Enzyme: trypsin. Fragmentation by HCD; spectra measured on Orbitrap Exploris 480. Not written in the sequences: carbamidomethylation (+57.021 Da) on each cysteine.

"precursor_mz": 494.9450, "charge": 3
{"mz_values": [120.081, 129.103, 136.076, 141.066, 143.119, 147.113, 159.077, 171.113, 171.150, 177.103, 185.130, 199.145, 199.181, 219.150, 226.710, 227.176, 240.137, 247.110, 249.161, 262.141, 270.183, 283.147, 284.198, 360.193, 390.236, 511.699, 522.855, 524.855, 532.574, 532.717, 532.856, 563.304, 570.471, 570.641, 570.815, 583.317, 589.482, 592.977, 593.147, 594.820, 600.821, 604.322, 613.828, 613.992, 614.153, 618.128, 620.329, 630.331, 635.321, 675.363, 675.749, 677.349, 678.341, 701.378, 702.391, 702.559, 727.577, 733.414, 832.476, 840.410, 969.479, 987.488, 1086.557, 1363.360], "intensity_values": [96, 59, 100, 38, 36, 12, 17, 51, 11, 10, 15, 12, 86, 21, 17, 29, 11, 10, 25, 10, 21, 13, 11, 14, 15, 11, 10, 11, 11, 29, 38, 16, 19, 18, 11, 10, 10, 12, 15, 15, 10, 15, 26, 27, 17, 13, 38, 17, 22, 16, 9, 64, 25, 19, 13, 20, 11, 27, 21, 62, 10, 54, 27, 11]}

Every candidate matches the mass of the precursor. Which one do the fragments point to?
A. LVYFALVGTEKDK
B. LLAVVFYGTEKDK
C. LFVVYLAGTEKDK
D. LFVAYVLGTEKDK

B (LLAVVFYGTEKDK). Matched b and y fragment ions: 5 for A, 9 for B, 5 for C and 5 for D.

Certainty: 99%
Fragment ions: 147.113 y1+ | 262.141 y2+ | 390.236 y3+ | 620.329 y5+ | 677.349 y6+ | 840.410 y7+ | 987.488 y8+ | 1086.557 y9+ | 227.176 b2+ | 129.103 y1-H2O+ | 969.479 y8-H2O+ | 199.181 a2+ | 270.183 internal AVV | 284.198 internal LAV | 120.081 F immonium | 136.076 Y immonium